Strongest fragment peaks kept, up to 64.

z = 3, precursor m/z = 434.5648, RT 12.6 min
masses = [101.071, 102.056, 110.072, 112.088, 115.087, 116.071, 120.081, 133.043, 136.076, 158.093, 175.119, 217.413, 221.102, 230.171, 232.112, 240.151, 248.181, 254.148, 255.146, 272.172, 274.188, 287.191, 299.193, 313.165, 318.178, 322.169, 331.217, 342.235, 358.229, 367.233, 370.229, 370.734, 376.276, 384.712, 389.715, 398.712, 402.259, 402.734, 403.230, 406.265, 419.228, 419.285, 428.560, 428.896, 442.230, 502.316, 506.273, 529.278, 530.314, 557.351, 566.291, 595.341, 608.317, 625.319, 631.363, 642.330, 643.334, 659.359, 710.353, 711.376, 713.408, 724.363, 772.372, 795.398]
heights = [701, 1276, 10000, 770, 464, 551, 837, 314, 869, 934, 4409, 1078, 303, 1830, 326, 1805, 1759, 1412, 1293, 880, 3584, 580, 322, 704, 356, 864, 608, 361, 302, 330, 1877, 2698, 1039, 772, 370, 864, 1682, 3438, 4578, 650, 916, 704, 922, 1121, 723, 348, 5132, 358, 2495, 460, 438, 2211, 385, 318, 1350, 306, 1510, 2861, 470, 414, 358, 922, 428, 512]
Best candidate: (+229.16)-TAQEHSFPR (high, 99%)
Calculated monoisotopic mass: 1300.6727 Da | Mass error: -0.1 ppm | Intensity explained: 54% | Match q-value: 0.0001 | Neutral mass: 1300.673 Da | Residues whose order the peaks leave open: none
Fragment matches:
- Imm-H, 110.072
- y4, 506.273
- y1, 175.119
- b4, 659.359
- b3, 530.314
- intact tag, 230.171
- b2, 402.259
- y5, 643.334
- a4, 631.363
- y2-NH3, 255.146
- Imm-E, 102.056
- precursor-NH3^3, 428.896
- y1-NH3, 158.093
- precursor-H2O^3, 428.560
- y2, 272.172
- y5^2, 322.169
- b5^2, 398.712
- Imm-F, 120.081
- Imm-R-NH3, 112.088
- b6^2, 442.230
- y5-H2O^2, 313.165
- Imm-Q, 101.071
- b1, 331.217
- y6, 772.372
- a3, 502.316
- y5-H2O, 625.319
- b4-NH3, 642.330

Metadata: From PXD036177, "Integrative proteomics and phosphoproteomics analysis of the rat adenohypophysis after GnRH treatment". Taxonomy: Rattus norvegicus. Sample details: material: adenohypophysis; multiplexed conditions: negative control and GnRH (gonadorelin) treated. Digestion was done with trypsin. Spectra from Q Exactive HF, fragmentation method HCD.